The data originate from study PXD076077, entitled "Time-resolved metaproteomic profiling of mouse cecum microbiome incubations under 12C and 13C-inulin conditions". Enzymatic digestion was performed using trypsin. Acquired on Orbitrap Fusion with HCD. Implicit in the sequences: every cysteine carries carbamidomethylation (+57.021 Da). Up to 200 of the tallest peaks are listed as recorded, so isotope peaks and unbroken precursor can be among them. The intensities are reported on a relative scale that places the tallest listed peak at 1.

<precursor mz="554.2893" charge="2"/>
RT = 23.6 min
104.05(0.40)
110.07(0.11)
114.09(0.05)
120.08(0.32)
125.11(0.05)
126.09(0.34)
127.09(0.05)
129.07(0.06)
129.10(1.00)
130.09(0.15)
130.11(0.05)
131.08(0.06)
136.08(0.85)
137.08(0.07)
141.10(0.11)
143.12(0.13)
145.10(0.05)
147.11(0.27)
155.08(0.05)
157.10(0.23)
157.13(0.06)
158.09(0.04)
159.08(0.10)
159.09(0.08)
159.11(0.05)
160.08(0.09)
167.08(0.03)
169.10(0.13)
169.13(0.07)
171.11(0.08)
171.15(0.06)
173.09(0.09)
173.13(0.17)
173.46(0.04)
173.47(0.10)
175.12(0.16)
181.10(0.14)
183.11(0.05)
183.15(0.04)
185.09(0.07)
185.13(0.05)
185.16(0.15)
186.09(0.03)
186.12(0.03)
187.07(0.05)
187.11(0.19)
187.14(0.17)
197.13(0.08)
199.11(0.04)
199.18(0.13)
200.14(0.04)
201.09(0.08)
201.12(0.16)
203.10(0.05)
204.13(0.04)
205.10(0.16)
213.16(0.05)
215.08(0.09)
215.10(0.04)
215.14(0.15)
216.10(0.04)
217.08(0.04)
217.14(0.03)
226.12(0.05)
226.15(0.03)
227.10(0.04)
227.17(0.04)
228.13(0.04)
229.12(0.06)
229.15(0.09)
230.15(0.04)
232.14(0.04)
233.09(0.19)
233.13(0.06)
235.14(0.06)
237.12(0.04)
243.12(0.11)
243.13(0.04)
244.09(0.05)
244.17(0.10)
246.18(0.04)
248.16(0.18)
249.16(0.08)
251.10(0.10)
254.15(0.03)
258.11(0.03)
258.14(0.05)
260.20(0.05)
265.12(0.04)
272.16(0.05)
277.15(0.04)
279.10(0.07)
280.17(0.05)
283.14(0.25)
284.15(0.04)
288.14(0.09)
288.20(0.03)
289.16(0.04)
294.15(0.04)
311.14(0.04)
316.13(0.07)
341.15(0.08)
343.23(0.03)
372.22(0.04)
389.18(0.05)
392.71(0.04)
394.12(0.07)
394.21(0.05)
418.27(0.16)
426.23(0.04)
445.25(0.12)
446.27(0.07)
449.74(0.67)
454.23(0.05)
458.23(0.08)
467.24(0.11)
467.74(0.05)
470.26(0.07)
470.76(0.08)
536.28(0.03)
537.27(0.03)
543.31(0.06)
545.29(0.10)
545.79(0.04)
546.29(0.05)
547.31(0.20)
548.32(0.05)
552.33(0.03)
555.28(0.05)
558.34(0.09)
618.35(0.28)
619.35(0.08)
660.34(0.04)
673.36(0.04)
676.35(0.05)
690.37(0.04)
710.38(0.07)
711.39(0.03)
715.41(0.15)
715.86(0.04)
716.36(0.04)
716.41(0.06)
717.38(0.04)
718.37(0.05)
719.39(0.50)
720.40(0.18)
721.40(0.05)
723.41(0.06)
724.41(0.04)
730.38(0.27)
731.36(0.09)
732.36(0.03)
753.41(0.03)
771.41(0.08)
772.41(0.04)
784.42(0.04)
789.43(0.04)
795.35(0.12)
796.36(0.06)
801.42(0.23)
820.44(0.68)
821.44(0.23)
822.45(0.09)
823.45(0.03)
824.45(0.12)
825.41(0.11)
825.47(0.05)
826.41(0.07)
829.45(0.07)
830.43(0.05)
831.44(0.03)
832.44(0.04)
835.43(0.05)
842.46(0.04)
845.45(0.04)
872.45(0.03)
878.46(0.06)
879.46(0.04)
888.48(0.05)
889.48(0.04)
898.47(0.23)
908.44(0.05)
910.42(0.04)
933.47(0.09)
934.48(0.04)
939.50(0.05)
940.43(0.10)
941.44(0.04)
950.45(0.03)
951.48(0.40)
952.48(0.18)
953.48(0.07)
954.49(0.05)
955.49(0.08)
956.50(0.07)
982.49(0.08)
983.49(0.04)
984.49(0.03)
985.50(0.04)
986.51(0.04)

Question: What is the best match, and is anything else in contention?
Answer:
- GVMTTAEGITK | firm

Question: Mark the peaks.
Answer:
129.10  a(2)
820.44  y(8)
719.39  y(7)
104.05  imm(M)
951.48  y(9)
618.35  y(6)
147.11  y(1)
157.10  b(2)
821.44  y(8) isotope
547.31  y(5)
248.16  y(2)
720.40  y(7) isotope
952.48  y(9) isotope
418.27  y(4)
130.09  y(1)-NH3
467.24  y(9)-H2O^2
545.29  p-H2O^2
933.47  y(9)-H2O
288.14  b(3)
822.45  y(8) 2nd isotope
619.35  y(6) isotope
953.48  y(9) 2nd isotope
389.18  b(4)
548.32  y(5) isotope
272.16  GIT internal
721.40  y(7) 2nd isotope
954.49  y(9) 3rd isotope
130.11  a(2) isotope
467.74  y(9)-H2O^2 isotope
546.29  p-H2O^2 2nd isotope
545.79  p-H2O^2 isotope
230.15  y(2)-H2O
934.48  y(9)-H2O isotope
343.23  y(3)-H2O
258.11  AEG internal
254.15  GIT-H2O internal
823.45  y(8) 3rd isotope

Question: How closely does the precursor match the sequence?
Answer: -0.1 ppm, based on a calculated m/z of 554.2894.